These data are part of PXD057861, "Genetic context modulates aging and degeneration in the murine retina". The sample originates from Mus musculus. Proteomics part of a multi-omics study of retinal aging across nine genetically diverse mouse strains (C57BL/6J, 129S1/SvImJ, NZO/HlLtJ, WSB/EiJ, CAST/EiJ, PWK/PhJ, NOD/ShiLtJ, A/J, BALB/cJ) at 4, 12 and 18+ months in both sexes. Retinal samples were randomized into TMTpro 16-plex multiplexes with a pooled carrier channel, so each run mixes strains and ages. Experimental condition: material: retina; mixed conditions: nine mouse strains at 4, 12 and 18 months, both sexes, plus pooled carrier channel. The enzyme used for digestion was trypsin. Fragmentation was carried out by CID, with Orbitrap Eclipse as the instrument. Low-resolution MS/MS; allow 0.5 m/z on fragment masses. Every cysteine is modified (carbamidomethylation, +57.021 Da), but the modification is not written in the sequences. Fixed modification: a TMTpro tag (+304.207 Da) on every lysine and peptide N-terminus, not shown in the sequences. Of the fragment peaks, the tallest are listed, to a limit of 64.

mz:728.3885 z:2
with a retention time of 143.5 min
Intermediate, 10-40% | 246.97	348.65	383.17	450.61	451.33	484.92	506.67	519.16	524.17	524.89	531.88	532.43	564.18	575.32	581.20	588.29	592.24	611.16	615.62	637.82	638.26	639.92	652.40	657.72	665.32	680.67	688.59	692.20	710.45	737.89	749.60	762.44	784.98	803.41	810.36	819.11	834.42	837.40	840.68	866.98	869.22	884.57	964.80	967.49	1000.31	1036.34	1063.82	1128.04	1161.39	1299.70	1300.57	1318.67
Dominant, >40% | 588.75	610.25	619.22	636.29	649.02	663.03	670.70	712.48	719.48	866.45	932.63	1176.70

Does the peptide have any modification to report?
No.

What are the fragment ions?
524.17 [y4], 762.44 [b5], 932.63 [b7], 1063.82 [b8], 1176.70 [b9], 719.48 [prec-H2O 2+]

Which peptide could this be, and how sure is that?
#1 AMAALGLMLTC (confidence 99%)